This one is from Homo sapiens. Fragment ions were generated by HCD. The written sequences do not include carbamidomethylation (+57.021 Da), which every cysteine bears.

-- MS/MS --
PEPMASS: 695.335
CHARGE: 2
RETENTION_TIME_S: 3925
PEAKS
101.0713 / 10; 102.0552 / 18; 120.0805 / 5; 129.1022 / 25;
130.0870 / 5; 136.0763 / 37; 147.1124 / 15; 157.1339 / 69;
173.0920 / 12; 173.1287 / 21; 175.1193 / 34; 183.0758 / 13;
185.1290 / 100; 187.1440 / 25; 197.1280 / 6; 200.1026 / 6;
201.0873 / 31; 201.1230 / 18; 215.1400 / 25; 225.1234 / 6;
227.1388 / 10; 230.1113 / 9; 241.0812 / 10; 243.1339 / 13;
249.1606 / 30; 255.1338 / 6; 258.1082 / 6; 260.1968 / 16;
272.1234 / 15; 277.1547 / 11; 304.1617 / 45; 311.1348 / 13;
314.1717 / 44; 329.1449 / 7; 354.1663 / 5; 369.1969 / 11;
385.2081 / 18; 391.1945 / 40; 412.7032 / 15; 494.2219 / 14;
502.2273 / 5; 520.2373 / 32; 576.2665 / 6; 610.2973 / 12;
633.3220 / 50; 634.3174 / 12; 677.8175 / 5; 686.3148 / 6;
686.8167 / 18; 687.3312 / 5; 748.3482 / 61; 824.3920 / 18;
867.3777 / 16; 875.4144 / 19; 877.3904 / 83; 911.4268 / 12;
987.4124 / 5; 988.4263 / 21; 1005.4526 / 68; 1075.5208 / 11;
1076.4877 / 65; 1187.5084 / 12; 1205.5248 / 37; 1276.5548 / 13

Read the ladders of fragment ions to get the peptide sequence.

The precursor appears at m/z 695.335 with charge 2+; its neutral mass is 1388.655 Da.

Series: y; read from: C-terminus; start: water plus a proton (19.018):
y1 175.1193: +156.1015 = R
y2 304.1617: +129.0424 = E
y3 391.1945: +87.0328 = S
y4 520.2373: +129.0428 = E
y5 633.3220: +113.0847 = L/I
y6 748.3482: +115.0262 = D
y7 877.3904: +129.0422 = E
y8 1005.4526: +128.0622 = Q
y9 1076.4877: +71.0351 = A
y10 1205.5248: +129.0371 = E
How far from the last y ion to MH+? 184.14 = a gap that fits A + L/I (order open)

From the N-terminus, the b series, with one proton (1.007) as its origin:
b2 185.1290: +184.1217 = a gap that fits A + L/I (order open)
b3 314.1717: +129.0427 = E
b4 385.2081: +71.0364 = A

From these steps alone: <gap 184.1217>EAQEDLESER. Read L as L or I.

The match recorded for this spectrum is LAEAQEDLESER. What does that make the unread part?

LA accounts for the 184.1217 gap (calc. 184.121).
Peptide mass: 1388.642 Da (calculated).

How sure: 90%
Labelled peaks: 175.1193 -> y1, 304.1617 -> y2, 391.1945 -> y3, 520.2373 -> y4, 633.3220 -> y5, 748.3482 -> y6, 877.3904 -> y7, 1005.4526 -> y8, 1076.4877 -> y9, 1205.5248 -> y10, 185.1290 -> b2, 314.1717 -> b3, 385.2081 -> b4, 502.2273 -> y4-H2O, 988.4263 -> y8-NH3, 494.2219 -> y8-H2O++, 157.1339 -> a2, 686.8167 -> prec-NH3++, 173.0920 -> internal AE-CO, 183.0758 -> internal AE-H2O, 200.1026 -> internal AQ, 201.0873 -> internal AE, 215.1400 -> internal LE-CO, 225.1234 -> internal LE-H2O, 243.1339 -> internal LE, 258.1082 -> internal QE, 272.1234 -> internal AEA, 311.1348 -> internal EAQ-H2O, 329.1449 -> internal EAQ, 101.0713 -> Imm-Q, 102.0552 -> Imm-E